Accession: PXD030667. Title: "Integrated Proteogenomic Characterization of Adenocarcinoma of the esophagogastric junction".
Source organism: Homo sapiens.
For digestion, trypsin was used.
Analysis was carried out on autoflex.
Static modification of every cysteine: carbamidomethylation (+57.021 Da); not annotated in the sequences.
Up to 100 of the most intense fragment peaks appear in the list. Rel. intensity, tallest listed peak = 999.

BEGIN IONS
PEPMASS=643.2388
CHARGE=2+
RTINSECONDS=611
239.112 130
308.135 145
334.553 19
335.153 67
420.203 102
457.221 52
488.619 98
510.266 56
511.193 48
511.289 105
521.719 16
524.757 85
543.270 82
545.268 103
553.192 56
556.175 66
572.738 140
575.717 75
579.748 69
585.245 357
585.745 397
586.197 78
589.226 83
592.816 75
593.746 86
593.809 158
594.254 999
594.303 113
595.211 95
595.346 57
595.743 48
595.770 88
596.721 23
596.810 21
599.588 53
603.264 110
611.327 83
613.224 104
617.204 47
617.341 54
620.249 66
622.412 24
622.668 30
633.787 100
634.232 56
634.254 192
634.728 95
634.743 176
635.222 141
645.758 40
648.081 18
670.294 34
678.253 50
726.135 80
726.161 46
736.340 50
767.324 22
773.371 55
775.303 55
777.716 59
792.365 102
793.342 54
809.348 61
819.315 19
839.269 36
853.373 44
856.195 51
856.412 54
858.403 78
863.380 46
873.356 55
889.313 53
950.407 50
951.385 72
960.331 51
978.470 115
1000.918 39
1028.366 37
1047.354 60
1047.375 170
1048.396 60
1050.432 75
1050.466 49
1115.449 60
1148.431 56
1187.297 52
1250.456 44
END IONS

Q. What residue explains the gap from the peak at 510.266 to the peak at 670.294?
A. Gap 160.028: cysteine (C) with carbamidomethylation, residue mass 160.031.

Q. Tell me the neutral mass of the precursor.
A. Subtract 1.00728 from the m/z and multiply the result by 2: 1284.463 Da.

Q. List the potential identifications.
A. HTSALCNS(+79.97)CR
Certainty: 99%

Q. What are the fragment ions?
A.
239.112  b_2
308.135  b_3-H2O
335.153  y_2
510.266  b_5
594.254  p-H3PO4^2+
634.232  p-H2O^2+
634.728  p-NH3^2+
670.294  b_6
678.253  y_5-H3PO4
767.324  b_7-NH3
853.373  b_8-H3PO4
889.313  y_6
960.331  y_7
1047.375  y_8
1050.432  y_9-H3PO4
1148.431  y_9

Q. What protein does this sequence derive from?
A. Talin-1 (TLN1, Q9Y490), residues 1501 to 1510.

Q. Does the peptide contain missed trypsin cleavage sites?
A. The peptide contains none.

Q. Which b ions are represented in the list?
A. b2, b5 and b6.